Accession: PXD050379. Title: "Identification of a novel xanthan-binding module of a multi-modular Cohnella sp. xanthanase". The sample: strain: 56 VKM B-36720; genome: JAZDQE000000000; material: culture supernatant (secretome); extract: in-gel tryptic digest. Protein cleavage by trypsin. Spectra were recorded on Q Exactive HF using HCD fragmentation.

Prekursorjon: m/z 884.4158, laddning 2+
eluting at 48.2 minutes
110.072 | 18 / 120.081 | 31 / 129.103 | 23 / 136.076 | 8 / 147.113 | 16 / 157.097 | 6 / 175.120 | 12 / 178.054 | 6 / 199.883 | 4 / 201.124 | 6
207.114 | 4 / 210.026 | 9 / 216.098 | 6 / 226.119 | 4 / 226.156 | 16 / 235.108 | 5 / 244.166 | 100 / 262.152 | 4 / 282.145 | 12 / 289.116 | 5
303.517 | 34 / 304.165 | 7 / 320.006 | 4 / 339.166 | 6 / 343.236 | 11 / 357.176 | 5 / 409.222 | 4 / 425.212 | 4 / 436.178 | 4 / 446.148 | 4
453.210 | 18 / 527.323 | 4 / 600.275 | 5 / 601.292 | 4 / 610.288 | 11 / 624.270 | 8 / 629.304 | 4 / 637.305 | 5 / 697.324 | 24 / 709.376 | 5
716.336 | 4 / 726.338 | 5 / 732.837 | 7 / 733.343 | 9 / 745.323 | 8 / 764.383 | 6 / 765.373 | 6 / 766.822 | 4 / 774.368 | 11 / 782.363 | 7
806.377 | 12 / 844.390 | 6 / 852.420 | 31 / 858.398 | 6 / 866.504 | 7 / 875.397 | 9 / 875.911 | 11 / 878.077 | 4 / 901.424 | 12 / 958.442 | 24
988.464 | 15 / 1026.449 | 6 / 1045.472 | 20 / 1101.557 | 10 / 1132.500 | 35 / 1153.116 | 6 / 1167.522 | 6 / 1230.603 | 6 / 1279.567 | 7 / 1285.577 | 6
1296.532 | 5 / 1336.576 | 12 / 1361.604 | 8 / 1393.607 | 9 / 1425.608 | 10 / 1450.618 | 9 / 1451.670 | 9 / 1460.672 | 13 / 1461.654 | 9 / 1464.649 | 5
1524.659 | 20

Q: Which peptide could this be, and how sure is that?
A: GVFSM[+15.9949]ELSHYEEVPK 0.99

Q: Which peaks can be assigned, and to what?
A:
244.166	y2+
120.081	imm. F
852.420	precursor-CH4SO++
129.103	a2+
1524.659	b13+
110.072	imm. H
147.113	y1+
226.156	y2-H2O+
988.464	y8+
1460.672	b13-CH4SO+
901.424	y7+
806.377	y13++
343.236	y3+
774.368	y13-CH4SO++
875.911	precursor-NH3++
1425.608	b12+
1101.557	y9+
733.343	y12++ 13C
875.397	precursor-H2O++
1361.604	b12-CH4SO+
136.076	imm. Y
732.837	y12++
304.165	b3+
1167.522	b10+
157.097	b2+
764.383	y6+
1230.603	y10+
201.124	internal LS
1296.532	b11+
1464.649	y12+
235.108	internal FS
207.114	internal FS-CO

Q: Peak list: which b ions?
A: b2, b3, b10, b11, b12 and b13.

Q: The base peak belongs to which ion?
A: m/z 244.166 is identified as y2+, representing the last 2 residues (PK), charge 1+.

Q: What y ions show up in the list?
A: y1, y2, y3, y6, y7, y8, y9, y10, y12 and y13.

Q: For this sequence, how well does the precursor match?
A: The theoretical value, m/z 884.4165, yields a relative error of -0.8 ppm.